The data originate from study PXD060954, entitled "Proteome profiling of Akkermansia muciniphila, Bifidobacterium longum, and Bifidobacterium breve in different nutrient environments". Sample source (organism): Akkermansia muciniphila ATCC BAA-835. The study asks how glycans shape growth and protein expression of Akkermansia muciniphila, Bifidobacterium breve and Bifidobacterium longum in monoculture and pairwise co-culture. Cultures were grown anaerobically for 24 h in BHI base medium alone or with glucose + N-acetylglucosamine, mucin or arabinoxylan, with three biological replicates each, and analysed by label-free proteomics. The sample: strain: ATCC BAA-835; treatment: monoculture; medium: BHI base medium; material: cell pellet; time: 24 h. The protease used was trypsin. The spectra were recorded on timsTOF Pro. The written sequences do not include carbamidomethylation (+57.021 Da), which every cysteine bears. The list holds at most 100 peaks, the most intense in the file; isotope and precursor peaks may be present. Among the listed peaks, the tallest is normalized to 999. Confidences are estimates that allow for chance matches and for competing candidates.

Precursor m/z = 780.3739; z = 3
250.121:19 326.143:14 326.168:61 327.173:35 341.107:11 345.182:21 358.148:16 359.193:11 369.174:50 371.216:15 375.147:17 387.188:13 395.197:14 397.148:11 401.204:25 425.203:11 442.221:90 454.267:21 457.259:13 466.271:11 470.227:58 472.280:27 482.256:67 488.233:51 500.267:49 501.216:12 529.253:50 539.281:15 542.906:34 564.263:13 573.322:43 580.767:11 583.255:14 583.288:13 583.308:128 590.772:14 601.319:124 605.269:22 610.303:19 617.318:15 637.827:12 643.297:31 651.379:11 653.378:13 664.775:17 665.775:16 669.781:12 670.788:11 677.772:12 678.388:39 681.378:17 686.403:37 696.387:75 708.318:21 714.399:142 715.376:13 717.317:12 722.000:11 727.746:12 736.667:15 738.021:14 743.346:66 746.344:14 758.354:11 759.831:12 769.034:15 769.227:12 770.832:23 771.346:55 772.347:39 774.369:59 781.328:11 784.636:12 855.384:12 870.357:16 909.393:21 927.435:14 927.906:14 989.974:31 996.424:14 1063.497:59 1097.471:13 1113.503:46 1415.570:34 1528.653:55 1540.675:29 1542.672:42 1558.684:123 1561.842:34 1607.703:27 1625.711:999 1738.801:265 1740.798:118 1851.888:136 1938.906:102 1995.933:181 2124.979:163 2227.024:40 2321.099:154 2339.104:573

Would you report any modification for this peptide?
No modifications to list.

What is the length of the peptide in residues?
The peptide is 21 residues long.

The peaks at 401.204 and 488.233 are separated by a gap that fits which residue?
Gap: 87.029 | Match: serine (S) | Residue mass: 87.032

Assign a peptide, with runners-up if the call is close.
LTEGSLLPLSCTASHENPCPR
Assignment confidence: 0.99

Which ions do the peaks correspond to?
529.253 (y4), 643.297 (y5), 909.393 (y7), 996.424 (y8), 664.775 (y11^2+), 1415.570 (y12), 1528.653 (y13), 1625.711 (y14), 1738.801 (y15), 1851.888 (y16), 1938.906 (y17), 1995.933 (y18), 2124.979 (y19), 1113.503 (y20^2+), 401.204 (b4), 488.233 (b5), 601.319 (b6), 714.399 (b7), 1607.703 (y14-H2O), 326.168 (b3-H2O), 470.227 (b5-H2O), 583.308 (b6-H2O), 696.387 (b7-H2O), 573.322 (a6), 686.403 (a7), 774.369 (prec-H2O^3+), 2339.104 (prec), 375.147 (internal TEGS), 387.188 (internal EGSL)